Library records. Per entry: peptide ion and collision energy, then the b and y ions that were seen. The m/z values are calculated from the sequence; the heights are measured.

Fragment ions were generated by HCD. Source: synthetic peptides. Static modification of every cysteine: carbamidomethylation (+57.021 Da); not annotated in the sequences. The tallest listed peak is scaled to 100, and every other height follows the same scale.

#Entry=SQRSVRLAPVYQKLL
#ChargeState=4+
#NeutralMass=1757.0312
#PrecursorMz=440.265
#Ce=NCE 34
1) 132.1019 / 5 y1
2) 245.1860 / 2 y2
3) 300.1788 / 3 b8^3
4) 332.7050 / 2 y5^2
5) 357.7039 / 11 b6^2
6) 373.2809 / 8 y3
7) 414.2459 / 10 b7^2
8) 449.7645 / 100 b8^2
9) 498.2909 / 10 b9^2
10) 501.3395 / 4 y4
11) 542.9861 / 2 b14^3
12) 547.8251 / 23 b10^2
13) 629.3568 / 4 b11^2
14) 664.4028 / 3 y5
15) 693.3860 / 3 b12^2
16) 757.4335 / 1 b13^2
END

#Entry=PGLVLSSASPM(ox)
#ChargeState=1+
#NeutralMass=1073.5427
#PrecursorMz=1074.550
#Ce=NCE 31
1) 155.0815 / 16 b2
2) 166.0532 / 7 y1
3) 263.1060 / 100 y2
4) 268.1656 / 74 b3
5) 350.1380 / 27 y3
6) 367.2340 / 92 b4
7) 480.3181 / 49 b5
8) 567.3501 / 35 b6
9) 654.3821 / 17 b7
10) 725.4192 / 15 b8
11) 812.4512 / 46 b9
END

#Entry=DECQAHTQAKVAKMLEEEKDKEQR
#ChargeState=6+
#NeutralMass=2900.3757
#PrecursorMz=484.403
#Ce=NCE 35
1) 175.1190 / 100 y1
2) 245.0768 / 44 b2
3) 280.6612 / 19 y4^2
4) 303.1775 / 78 y2
5) 311.4980 / 7 y7^3
6) 338.1747 / 20 y5^2
7) 402.2221 / 30 y6^2
8) 405.1075 / 4 b3
9) 432.2201 / 51 y3
10) 435.2211 / 13 y10^3
11) 466.7434 / 32 y7^2
12) 478.9013 / 12 y11^3
13) 521.5996 / 17 y12^3
14) 531.2647 / 50 y8^2
15) 560.3151 / 57 y4
16) 578.3015 / 27 y14^3
17) 595.7860 / 68 y9^2
18) 644.6788 / 9 y16^3
19) 652.3281 / 60 y10^2
20) 675.3420 / 41 y5
21) 717.8483 / 47 y11^2
22) 721.0475 / 10 y18^3
23) 781.8958 / 14 y12^2
24) 803.4370 / 11 y6
25) 817.4143 / 23 y13^2
26) 866.9485 / 8 y14^2
27) 932.4796 / 7 y7
28) 1061.5222 / 4 y8
29) 1190.5648 / 3 y9
END

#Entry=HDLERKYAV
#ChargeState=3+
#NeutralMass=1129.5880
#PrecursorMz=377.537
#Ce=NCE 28
1) 118.0863 / 58 y1
2) 189.1234 / 18 y2
3) 253.0931 / 51 b2
4) 318.6950 / 6 y5^2
5) 326.1641 / 8 b5^2
6) 366.1772 / 6 b3
7) 383.2163 / 3 y6^2
8) 390.2116 / 34 b6^2
9) 439.7584 / 12 y7^2
10) 471.7432 / 55 b7^2
11) 495.2198 / 8 b4
12) 497.2718 / 34 y8^2
13) 507.2618 / 100 b8^2
14) 636.3828 / 3 y5
15) 651.3209 / 5 b5
16) 765.4254 / 5 y6
17) 779.4158 / 15 b6
18) 942.4792 / 2 b7
END

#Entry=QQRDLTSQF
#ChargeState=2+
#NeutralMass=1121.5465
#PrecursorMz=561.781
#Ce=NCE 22
1) 166.0863 / 46 y1
2) 257.1244 / 8 b2
3) 294.1448 / 38 y2
4) 371.6957 / 10 b6^2
5) 381.1768 / 29 y3
6) 413.2256 / 4 b3
7) 415.2118 / 19 b7^2
8) 479.2411 / 100 b8^2
9) 482.2245 / 10 y4
10) 528.2525 / 4 b4
11) 595.3086 / 2 y5
12) 641.3365 / 21 b5
13) 742.3842 / 50 b6
14) 829.4163 / 54 b7
15) 866.4366 / 13 y7
16) 957.4749 / 31 b8
END

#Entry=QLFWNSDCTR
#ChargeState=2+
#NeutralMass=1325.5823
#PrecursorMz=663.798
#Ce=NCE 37
1) 175.1190 / 22 y1
2) 242.1499 / 27 b2
3) 276.1666 / 9 y2
4) 389.2183 / 20 b3
5) 436.1973 / 62 y3
6) 551.2242 / 18 y4
7) 638.2562 / 47 y5
8) 752.2992 / 98 y6
9) 938.3785 / 93 y7
10) 1085.4469 / 100 y8
11) 1198.5310 / 9 y9
END

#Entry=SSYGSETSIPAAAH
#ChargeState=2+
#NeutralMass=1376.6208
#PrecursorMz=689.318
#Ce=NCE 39
1) 156.0768 / 82 y1
2) 175.0713 / 9 b2
3) 227.1139 / 40 y2
4) 298.1510 / 24 y3
5) 338.1347 / 2 b3
6) 369.1881 / 8 y4
7) 395.1561 / 3 b4
8) 466.2408 / 100 y5
9) 579.3250 / 5 y6
10) 666.3569 / 4 y7
11) 767.4046 / 4 y8
12) 1040.5007 / 2 y11
END